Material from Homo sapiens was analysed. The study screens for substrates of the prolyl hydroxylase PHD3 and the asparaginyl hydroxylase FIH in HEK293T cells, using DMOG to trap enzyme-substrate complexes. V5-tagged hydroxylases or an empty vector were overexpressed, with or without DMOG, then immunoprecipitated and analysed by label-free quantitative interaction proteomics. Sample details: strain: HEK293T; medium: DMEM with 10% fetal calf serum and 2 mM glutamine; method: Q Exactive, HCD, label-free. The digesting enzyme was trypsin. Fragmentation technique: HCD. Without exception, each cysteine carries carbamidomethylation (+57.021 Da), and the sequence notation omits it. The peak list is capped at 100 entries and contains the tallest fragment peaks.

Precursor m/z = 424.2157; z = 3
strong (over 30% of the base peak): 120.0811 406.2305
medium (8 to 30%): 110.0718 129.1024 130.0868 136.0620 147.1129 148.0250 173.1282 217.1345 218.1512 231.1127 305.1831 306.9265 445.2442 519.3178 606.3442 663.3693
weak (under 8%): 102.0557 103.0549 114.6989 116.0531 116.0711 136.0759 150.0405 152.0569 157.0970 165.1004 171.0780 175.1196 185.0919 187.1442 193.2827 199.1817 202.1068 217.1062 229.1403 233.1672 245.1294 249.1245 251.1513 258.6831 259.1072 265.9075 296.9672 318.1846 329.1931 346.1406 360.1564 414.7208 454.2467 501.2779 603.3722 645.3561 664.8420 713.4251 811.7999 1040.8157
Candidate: EFSPFGSITSAK
Confidence in the match: very high
Monoisotopic mass: 1269.6241 Da
Matched intensity: 64%
Cleavages seen: 8 of 11
Protein match: Polyadenylate-binding protein 4 (PABPC4, Q13310)
Protein positions: 313-324
Measured neutral mass: 1269.625 Da
Order not shown by the fragments: E1-S3, P4-F5
Annotation:
147.1129	y1
218.1512	y2
305.1831	y3
406.2305	y4
519.3178	y5
606.3442	y6
663.3693	y7
454.2467	y9^2
129.1024	y1-H2O
130.0868	y1-NH3
251.1513	y5-H2O^2
645.3561	y7-H2O
445.2442	y9-H2O^2
259.1072	b2-H2O
346.1406	b3-H2O
102.0557	a1
249.1245	a2
157.0970	SP-CO internal
185.0919	SP internal
217.1345	PF-CO internal
245.1294	PF internal
120.0811	immonium F